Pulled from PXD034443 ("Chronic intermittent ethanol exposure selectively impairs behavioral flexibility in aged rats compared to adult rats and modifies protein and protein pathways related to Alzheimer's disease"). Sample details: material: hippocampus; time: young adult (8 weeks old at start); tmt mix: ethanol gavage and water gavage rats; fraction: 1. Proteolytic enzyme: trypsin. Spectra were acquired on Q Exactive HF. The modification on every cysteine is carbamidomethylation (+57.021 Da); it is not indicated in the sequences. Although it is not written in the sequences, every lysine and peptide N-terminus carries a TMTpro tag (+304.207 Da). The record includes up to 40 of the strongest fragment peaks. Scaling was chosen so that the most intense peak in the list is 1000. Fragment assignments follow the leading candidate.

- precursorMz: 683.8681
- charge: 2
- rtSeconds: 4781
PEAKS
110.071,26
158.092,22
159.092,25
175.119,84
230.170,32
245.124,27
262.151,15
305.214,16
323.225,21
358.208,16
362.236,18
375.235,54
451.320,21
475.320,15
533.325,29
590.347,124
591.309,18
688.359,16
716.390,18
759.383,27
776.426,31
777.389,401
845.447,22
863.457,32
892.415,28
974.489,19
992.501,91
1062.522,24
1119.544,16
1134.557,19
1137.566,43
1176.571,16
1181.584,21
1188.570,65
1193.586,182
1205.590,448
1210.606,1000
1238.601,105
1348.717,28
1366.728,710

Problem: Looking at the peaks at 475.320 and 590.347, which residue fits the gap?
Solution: gap=115.027; residue=aspartate (D); residue mass=115.027

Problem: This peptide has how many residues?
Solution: Number of residues: 9.

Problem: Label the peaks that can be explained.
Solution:
y1-17	158.092
Imm-W	159.092
y1	175.119
y2-17	245.124
y2	262.151
tag ion	305.214
y3-17	358.208
b1	362.236
y3	375.235
b2	475.320
b3	590.347
y5	591.309
y6-18	759.383
b4	776.426
y6	777.389
b5-18	845.447
b5	863.457
y7	892.415
b6-18	974.489
b6	992.501
prec	1366.728

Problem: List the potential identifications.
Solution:
- GLDWSELSR: 0.99

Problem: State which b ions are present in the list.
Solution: b1, b2, b3, b4, b5 and b6.

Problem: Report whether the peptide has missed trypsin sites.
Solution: It has none.